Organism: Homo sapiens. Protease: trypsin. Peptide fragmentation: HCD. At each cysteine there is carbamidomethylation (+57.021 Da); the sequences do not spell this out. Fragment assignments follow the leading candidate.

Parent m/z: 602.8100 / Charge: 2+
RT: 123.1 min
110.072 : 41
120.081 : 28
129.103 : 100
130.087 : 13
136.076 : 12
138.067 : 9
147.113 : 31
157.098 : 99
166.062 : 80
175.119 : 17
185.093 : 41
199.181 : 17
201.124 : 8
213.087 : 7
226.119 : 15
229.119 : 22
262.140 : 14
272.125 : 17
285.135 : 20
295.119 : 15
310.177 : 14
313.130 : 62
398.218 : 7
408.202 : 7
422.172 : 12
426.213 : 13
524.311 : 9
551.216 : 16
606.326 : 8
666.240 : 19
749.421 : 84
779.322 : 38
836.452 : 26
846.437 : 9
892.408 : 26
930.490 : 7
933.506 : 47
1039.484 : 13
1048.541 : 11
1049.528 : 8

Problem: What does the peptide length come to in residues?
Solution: 10 residues long.

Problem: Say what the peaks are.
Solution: 147.113 y1 +K | 310.177 y2 +Y | 524.311 y4 +TI | 749.421 y6 +PQ | 836.452 y7 +S | 933.506 y8 +P | 1048.541 y9 +D | 157.098 b1 +[+43.0058]-L | 272.125 b2 +D | 130.087 y1-NH3 | 129.103 a1 | 185.093 internal PS | 213.087 internal DP | 226.119 internal PQ | 136.076 Imm-Y

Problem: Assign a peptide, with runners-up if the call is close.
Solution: [+43.0058]-LDPSPQTIYK
Certainty: 90%

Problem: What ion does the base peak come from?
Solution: The peak at m/z 129.103 comes from a1, that is, the first residue (L), charge 1+, minus CO.